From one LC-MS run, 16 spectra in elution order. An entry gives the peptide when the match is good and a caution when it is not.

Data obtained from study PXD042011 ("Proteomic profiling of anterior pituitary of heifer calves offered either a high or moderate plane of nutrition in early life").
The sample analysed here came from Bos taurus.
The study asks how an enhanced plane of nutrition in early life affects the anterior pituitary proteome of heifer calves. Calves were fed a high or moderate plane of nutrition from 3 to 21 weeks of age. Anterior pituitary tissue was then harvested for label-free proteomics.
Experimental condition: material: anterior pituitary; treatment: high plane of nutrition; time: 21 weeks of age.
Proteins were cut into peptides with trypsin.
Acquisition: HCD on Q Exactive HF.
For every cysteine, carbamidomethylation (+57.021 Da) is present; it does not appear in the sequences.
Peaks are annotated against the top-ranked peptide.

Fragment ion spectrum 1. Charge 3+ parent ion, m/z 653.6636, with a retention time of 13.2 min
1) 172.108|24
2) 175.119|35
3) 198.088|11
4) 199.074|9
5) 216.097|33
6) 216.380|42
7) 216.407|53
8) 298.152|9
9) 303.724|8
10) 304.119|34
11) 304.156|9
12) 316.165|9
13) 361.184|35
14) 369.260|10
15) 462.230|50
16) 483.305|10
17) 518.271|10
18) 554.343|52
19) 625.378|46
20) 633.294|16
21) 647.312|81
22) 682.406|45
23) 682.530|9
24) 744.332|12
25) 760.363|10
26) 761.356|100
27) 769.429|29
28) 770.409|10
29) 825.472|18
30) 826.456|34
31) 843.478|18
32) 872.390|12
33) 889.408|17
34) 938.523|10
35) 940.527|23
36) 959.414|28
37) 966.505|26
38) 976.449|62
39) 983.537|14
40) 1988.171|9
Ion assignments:
175.12  y1 +R
304.16  y2 +E
361.18  y3 +G
462.23  y4 +T
647.31  y6 +GQ
761.36  y7 +N
889.41  y8 +Q
976.45  y9 +S
369.26  b3 +RLV
483.31  b4 +N
554.34  b5 +A
625.38  b6 +A
682.41  b7 +G
769.43  b8 +S
826.46  b9 +G
744.33  y7-NH3
872.39  y8-NH3
959.41  y9-NH3
198.09  int(SQ-H2O)
216.10  int(SQ)
Best hit: RLVNAAGSGRSQNGQTGER isolated at M+1
Est. probability: 55%
Lower-ranked matches: RLVNAAGSGRSQ(deam)NGQTGER (confidence 20%); RLVNAAGSGRSQN(deam)GQTGER (confidence 10%)
The extra dalton could be deamidation or an isotope peak.
Precursor neutral mass: 1957.969 Da (M+1 peak)

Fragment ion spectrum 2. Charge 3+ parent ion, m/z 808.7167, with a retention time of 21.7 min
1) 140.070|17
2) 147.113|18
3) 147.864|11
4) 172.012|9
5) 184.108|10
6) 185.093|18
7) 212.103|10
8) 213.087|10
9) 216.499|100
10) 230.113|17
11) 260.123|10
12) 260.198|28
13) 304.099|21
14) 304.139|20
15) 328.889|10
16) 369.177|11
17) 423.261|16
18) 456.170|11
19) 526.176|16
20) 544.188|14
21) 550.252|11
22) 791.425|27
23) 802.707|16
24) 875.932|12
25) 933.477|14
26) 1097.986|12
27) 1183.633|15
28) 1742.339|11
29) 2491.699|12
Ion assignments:
147.11  y1 +K
260.20  y2 +L
933.48  y8
1183.63  y10 +HL
230.11  b2 +QT
212.10  b2-H2O
213.09  b2-NH3
456.17  b4-H2O
544.19  b5-NH3
802.71  prec-NH3+++
Best hit: QTEDSLANEHDHLASKEEELK isolated at M+1
Est. probability: 90%
Lower-ranked matches: none
Precursor neutral mass: 2423.128 Da (M+1 peak)
Residues whose order the peaks leave open: Q1-T2, E3-D11, H12-L13, A14-E19

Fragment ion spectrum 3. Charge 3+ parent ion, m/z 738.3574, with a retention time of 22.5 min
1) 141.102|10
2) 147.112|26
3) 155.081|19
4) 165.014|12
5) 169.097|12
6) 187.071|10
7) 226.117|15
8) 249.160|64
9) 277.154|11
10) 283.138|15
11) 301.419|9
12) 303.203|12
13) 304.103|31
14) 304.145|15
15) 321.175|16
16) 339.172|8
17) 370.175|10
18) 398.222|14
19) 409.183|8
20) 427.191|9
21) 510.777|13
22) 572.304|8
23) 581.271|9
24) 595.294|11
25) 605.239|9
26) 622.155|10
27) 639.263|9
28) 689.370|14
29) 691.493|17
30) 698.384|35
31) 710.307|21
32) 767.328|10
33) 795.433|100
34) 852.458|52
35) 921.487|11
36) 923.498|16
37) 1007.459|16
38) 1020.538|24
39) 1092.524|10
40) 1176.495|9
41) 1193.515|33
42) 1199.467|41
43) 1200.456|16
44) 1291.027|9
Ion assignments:
147.11  y1 +K
303.20  y3 +GV
698.38  y7
795.43  y8 +P
398.22  y8++
852.46  y9 +G
923.50  y10 +A
1020.54  y11 +P
510.78  y11++
187.07  b2 +GE
639.26  b8
710.31  b9 +A
767.33  b10 +G
1193.52  b16
141.10  int(PA-CO)
155.08  int(GP)
169.10  int(PA)
226.12  int(PQ)
283.14  int(GPQ)
427.19  int(PAGGSG)
Best hit: GEGGPP(ox)GAAGPAGGSGPAGPP(ox)GPQGVK
Est. probability: 35%
Lower-ranked matches: none
Precursor neutral mass: 2212.050 Da

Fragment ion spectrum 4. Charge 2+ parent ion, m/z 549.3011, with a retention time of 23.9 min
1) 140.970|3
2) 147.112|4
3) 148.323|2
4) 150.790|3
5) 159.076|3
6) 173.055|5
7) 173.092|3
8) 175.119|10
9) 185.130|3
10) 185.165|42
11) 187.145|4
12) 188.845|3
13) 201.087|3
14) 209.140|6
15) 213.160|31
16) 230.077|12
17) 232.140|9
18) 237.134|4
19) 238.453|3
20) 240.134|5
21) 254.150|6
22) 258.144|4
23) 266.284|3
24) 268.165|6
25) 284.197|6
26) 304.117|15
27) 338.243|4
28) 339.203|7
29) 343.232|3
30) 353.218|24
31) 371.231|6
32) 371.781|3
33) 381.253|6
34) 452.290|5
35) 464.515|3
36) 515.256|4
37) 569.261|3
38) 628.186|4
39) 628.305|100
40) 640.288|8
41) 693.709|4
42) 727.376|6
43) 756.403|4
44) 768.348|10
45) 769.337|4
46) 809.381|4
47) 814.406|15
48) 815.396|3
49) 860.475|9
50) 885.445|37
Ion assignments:
175.12  y1 +R
232.14  y2 +G
515.26  y5 +GPE
628.31  y6 +P(ox)
727.38  y7 +V
814.41  y8 +S
885.45  y9 +A
213.16  b2 +VL
284.20  b3 +A
371.23  b4 +S
353.22  b4-H2O
452.29  b5-H2O
185.17  a2
343.23  a4
159.08  int(AS)
185.13  int(LA)
240.13  int(ASV-H2O)
258.14  int(ASV)
Best hit: VLASVP(ox)GPEGR
Est. probability: 75%
Lower-ranked matches: none
Precursor neutral mass: 1096.588 Da

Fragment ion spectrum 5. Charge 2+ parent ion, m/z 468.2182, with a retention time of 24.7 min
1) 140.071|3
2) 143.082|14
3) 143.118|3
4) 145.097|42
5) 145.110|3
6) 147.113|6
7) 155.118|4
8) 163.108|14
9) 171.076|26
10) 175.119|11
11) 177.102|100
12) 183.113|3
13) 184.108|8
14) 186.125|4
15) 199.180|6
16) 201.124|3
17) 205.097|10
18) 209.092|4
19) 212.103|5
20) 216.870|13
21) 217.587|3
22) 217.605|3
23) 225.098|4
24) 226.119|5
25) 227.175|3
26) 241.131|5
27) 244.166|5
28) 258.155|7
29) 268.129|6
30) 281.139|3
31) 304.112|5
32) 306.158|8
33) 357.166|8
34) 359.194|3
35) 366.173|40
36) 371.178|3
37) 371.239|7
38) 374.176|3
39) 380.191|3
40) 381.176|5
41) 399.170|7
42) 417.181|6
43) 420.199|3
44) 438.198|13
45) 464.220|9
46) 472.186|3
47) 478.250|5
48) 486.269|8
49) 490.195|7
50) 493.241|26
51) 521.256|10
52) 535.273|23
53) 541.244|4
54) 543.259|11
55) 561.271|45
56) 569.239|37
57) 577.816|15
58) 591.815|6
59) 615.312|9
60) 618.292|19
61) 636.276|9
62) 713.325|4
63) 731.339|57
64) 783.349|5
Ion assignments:
147.11  y1 +K
464.22  y4 +P(ox)GM(ox)
561.27  y5 +P
281.14  y5++
618.29  y6 +G
731.34  y7 +P(ox)
366.17  y7++
205.10  b2 +GF
177.10  a2
268.13  int(P(ox)GP)
381.18  int(P(ox)GPP(ox))
438.20  int(P(ox)GPP(ox)G)
Best hit: GFP(ox)GPP(ox)GM(ox)K
Est. probability: 75%
Lower-ranked matches: none
Precursor neutral mass: 934.422 Da

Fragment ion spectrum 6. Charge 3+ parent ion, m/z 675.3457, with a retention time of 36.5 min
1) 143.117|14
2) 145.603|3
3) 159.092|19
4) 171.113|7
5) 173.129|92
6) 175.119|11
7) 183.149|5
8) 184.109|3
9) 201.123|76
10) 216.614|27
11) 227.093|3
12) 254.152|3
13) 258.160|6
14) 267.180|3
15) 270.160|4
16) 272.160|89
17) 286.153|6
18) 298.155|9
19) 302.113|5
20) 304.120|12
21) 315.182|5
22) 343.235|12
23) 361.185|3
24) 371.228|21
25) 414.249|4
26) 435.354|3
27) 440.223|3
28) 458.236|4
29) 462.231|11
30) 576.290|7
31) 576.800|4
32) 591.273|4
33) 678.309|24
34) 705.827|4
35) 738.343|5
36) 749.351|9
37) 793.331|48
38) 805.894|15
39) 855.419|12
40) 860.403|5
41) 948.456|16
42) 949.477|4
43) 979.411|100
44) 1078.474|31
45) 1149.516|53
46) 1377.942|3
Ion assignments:
175.12  y1 +R
738.34  y6
576.29  y10++
705.83  y13++ +GSN(deam)
749.35  y14++ +S
805.89  y15++ +L
855.42  y16++ +V
948.46  y17++ +W
315.18  b2 +KW
414.25  b3 +V
298.16  b2-NH3
159.09  imm W
Best hit: KWVLSGSN(deam)GVTRPEYSSR
Est. probability: 80%
Lower-ranked matches: none
Precursor neutral mass: 2023.015 Da

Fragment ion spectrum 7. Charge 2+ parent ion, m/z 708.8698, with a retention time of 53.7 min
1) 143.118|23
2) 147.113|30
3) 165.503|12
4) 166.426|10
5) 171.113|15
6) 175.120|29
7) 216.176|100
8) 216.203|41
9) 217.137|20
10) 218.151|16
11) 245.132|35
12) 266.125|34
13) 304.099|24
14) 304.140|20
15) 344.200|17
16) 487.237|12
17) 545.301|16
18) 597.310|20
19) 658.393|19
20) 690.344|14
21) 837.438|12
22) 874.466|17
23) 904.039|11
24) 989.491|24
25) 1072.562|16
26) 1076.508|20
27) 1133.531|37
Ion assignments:
175.12  y1 +R
545.30  y4 +QIE
658.39  y5 +L
874.47  y7 +SE
989.49  y8 +D
1076.51  y9 +S
1133.53  y10 +G
171.11  b2 +LG
143.12  a2
Best hit: LGLGSDSELQIER
Est. probability: 99%
Lower-ranked matches: none
Mass error: -0.4 ppm
Precursor neutral mass: 1415.725 Da
Residues whose order the peaks leave open: L1-G2, S7-E8, Q10-E12

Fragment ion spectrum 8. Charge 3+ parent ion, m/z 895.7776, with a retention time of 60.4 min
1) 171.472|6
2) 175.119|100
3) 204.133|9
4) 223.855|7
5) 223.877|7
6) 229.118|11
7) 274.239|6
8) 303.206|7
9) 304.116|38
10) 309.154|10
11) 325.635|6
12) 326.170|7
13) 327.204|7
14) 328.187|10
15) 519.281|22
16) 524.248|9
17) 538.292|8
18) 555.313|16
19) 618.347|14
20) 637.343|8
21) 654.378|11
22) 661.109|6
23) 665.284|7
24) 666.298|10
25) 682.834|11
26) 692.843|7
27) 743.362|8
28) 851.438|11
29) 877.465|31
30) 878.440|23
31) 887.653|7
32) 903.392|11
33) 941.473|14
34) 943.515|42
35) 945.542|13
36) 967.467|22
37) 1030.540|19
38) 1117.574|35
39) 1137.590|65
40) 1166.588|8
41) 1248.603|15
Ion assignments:
204.13  y2 +GK
303.21  y3 +V
519.28  y5 +SE
618.35  y6 +V
943.52  y9 +PDI
1030.54  y10 +S
1117.57  y11 +S
1248.60  y12 +M
967.47  b9
682.83  b13++
524.25  b10-NH3++
326.17  int(PDI)
328.19  int(DIV)
Best hit: ALMQASEHVPTQAAMSSPDIVSEVGK isolated at M+2
Est. probability: 90%
Lower-ranked matches: none
Precursor neutral mass: 2684.311 Da (M+2 peak)
Residues whose order the peaks leave open: A1-V9, P10-A13, P18-I20, S22-E23, G25-K26

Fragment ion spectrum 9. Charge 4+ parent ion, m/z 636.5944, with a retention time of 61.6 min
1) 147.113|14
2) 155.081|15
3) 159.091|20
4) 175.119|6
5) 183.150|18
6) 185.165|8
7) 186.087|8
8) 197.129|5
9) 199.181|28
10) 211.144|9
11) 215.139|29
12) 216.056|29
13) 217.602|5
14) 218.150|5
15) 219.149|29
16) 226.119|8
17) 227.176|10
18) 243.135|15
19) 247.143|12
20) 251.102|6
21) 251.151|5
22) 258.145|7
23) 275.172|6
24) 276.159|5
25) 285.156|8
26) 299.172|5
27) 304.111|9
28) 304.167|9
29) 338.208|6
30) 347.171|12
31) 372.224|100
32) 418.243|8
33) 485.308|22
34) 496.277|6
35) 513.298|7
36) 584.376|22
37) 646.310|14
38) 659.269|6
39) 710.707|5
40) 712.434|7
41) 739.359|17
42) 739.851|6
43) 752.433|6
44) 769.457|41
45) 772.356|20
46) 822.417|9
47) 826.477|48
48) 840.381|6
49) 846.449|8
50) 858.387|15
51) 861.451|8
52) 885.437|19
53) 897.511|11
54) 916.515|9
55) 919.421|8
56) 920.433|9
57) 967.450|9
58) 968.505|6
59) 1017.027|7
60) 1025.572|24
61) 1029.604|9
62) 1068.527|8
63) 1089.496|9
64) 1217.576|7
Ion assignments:
175.12  y1 +R
967.45  y9
968.51  y18++
1017.03  y19++ +P
710.71  y20+++ +P
243.14  b2 +EL
338.21  b3-H2O
215.14  a2
Best hit: ELLGPPLVETISTPKPSSEHTPGR isolated at M+1
Est. probability: 60%
Lower-ranked matches: none
Precursor neutral mass: 2542.348 Da (M+1 peak)

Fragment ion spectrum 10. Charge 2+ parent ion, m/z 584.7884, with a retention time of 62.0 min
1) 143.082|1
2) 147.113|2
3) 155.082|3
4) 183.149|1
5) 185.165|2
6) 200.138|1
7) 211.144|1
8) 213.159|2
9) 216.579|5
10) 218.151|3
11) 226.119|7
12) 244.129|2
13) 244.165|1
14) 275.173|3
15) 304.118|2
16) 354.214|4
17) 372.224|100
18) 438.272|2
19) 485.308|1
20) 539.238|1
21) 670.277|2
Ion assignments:
539.24  y4
670.28  y5 +M
143.08  b2 +AA
244.13  a3
Best hit: AAELLMGCFR isolated at M+1
Est. probability: 75%
Lower-ranked matches: none
Precursor neutral mass: 1167.562 Da (M+1 peak)

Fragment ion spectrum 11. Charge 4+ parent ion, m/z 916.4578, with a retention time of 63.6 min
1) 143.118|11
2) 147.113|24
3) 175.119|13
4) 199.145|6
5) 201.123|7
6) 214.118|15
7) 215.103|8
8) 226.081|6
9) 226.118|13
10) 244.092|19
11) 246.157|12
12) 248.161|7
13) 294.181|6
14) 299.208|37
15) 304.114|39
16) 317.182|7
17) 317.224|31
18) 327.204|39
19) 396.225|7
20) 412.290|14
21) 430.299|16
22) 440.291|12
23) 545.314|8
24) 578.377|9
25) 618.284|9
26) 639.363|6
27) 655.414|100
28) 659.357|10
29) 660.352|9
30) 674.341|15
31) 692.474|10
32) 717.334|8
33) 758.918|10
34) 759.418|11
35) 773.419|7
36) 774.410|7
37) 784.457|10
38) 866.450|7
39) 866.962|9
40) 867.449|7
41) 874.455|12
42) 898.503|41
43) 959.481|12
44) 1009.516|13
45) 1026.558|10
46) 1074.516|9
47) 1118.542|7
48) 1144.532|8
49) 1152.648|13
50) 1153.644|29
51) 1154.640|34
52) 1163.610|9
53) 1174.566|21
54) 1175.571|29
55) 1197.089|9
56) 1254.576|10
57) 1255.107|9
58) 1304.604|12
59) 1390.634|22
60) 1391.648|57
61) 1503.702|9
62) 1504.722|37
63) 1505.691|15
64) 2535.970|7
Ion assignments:
147.11  y1 +K
430.30  y4 +LGL
655.41  y6 +PQ
784.46  y7 +E
898.50  y8 +N
1026.56  y9 +Q
578.38  b5
545.31  b9++
758.92  b13++
1197.09  b22++
299.21  y3-H2O
412.29  y4-H2O
294.18  int(PPV)
396.23  int(PQLG)
759.42  b13++ M+1
Best hit: RKPPVPLDWAEVQSQGEETSASDQQNEPQLGLK isolated at M+1
Est. probability: 90%
Lower-ranked matches: none
Precursor neutral mass: 3661.802 Da (M+1 peak)
Residues whose order the peaks leave open: R1-V5, P6-W9, A10-Q13, S14-S22, D23-Q24, P28-Q29, L30-L32

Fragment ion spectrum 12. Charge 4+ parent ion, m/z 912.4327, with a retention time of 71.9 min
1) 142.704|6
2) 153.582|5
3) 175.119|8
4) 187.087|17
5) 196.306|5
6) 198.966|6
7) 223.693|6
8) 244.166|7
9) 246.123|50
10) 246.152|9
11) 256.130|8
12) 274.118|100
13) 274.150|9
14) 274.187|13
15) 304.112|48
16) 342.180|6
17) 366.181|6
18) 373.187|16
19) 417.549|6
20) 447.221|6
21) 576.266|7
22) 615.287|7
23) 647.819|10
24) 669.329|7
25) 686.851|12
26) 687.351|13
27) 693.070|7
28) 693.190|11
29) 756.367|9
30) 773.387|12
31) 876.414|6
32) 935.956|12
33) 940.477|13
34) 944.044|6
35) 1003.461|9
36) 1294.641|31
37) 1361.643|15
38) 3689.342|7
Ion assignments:
175.12  y1 +R
274.19  y2 +V
669.33  y5 +HEE
756.37  y6 +S
940.48  y8 +AL
1294.64  y11 +PEQ
647.82  y11++
274.12  b2 +SW
373.19  b3 +V
615.29  b5 +NQ
246.12  a2
576.27  int(PYDVT)
Best hit: SWVNQMESQTGEASKLPYDVTPEQALSHEEVR isolated at M+1
Est. probability: 85%
Lower-ranked matches: none
Precursor neutral mass: 3645.702 Da (M+1 peak)
Residues whose order the peaks leave open: S1-W2, N4-Q5, M6-T21, P22-Q24, A25-L26, H28-E30

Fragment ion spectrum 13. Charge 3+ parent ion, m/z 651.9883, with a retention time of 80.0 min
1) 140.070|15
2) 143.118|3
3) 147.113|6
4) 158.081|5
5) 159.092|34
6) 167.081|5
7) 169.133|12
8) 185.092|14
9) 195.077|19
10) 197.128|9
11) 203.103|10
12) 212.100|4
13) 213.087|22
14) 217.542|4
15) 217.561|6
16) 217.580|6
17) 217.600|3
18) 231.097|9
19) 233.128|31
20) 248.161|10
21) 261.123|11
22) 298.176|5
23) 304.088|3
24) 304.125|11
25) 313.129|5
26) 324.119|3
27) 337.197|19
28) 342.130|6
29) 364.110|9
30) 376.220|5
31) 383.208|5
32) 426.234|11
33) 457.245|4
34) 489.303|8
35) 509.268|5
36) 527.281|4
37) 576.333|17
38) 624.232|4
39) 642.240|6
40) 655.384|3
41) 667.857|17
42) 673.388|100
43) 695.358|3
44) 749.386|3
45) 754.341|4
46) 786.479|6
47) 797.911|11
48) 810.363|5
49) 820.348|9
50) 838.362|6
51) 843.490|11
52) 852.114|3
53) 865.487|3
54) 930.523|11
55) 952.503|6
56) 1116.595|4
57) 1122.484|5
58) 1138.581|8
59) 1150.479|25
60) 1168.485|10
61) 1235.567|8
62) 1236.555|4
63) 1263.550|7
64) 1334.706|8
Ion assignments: none
Best hit: unknown
Precursor neutral mass: 1952.943 Da

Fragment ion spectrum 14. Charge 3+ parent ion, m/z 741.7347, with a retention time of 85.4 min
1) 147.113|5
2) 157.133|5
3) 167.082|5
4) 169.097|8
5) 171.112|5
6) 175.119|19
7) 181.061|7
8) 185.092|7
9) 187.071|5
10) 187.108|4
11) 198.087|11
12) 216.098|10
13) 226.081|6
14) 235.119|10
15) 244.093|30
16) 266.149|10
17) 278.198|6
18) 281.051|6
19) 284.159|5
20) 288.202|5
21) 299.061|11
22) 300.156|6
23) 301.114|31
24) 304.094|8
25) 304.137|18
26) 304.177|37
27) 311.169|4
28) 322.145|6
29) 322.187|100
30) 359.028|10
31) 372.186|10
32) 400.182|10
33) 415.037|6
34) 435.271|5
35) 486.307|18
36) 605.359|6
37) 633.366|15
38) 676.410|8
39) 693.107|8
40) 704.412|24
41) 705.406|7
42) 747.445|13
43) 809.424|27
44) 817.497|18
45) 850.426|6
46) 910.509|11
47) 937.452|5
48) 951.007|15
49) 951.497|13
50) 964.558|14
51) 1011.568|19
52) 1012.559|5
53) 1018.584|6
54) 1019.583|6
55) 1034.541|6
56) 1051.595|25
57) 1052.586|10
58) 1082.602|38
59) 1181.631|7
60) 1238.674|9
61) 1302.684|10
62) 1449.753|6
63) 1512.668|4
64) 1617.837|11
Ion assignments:
175.12  y1 +R
288.20  y2 +L
486.31  y4 +PT
633.37  y5 +F
704.41  y6 +A
817.50  y7 +L
964.56  y8 +F
1051.60  y9 +S
1302.68  y12 +GGH
1449.75  y13 +F
1617.84  y15 +PA
809.42  y15++
951.01  y18++ +PSV
322.19  b3 +ALH
1034.54  b11
304.18  b3-H2O
157.13  a2
167.08  int(PS-H2O)
169.10  int(PA)
185.09  int(PS)
187.11  int(SV)
235.12  int(HP)
266.15  int(PSV-H2O)
284.16  int(PSV)
Best hit: ALHPSVPAFGGHSFLAFPTLR isolated at M+1
Est. probability: 99%
Lower-ranked matches: none
Precursor neutral mass: 2222.182 Da (M+1 peak)
Residues whose order the peaks leave open: A1-H3, P4-V6, P7-A8, P18-T19

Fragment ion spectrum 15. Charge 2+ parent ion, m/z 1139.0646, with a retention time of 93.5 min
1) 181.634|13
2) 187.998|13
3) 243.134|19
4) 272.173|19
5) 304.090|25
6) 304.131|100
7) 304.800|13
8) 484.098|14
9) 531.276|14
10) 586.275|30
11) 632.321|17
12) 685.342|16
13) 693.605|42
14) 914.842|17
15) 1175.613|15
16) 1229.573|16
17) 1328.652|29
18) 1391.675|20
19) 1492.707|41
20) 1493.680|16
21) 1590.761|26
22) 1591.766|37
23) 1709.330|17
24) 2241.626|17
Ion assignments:
272.17  y2 +PR
531.28  y4 +CV
632.32  y5 +T
1175.61  y10
1391.68  y12 +DT
1492.71  y13 +T
1591.77  y14 +V
243.13  b2 +IE
586.28  b5 +EDV
685.34  b6 +V
Best hit: IEEDVVVTDTGMELLTCVPR isolated at M+1
Est. probability: 90%
Lower-ranked matches: none
Precursor neutral mass: 2276.115 Da (M+1 peak)
Residues whose order the peaks leave open: I1-E2, E3-V5, D9-T10, G11-L15, C17-V18, P19-R20

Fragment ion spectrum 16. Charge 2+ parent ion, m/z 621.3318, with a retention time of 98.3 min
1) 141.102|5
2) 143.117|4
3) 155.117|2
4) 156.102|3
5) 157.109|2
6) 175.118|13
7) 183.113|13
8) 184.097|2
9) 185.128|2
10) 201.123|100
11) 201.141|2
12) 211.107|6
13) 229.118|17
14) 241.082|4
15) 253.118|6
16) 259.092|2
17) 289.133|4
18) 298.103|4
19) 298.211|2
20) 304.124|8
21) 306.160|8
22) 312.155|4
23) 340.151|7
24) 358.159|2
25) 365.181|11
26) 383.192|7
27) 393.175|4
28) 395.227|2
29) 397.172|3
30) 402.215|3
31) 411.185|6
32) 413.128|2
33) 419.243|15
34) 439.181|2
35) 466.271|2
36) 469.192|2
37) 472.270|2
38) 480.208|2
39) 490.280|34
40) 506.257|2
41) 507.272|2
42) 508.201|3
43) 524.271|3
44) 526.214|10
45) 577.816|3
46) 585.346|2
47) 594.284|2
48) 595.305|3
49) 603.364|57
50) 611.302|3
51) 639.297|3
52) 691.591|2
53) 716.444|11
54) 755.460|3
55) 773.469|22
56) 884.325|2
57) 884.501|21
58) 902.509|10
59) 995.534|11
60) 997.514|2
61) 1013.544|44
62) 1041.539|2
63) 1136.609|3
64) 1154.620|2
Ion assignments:
175.12  y1 +R
306.16  y2 +M
419.24  y3 +L
490.28  y4 +A
603.36  y5 +L
716.44  y6 +I
773.47  y7 +G
884.50  y8 +E(-h2o)
1013.54  y9 +E
507.27  y9++
229.12  b2 +DL
358.16  b3 +E
469.19  b4 +E(-h2o)
526.21  b5 +G
639.30  b6 +I
157.11  y1-H2O
289.13  y2-NH3
402.22  y3-NH3
472.27  y4-H2O
995.53  y9-H2O
211.11  b2-H2O
340.15  b3-H2O
508.20  b5-H2O
201.12  a2
611.30  a6
185.13  int(LA)
241.08  int(EE(-h2o))
298.10  int(EE(-h2o)G)
298.21  int(ILA)
395.23  int(E(-h2o)GIL)
411.19  int(LEE(-h2o)G)
Best hit: DLEE(-h2o)GILALMR
Est. probability: 45%
Lower-ranked matches: DLE(-h2o)EGILALMR (confidence 45%)
The fragments leave the site open.
Precursor neutral mass: 1240.649 Da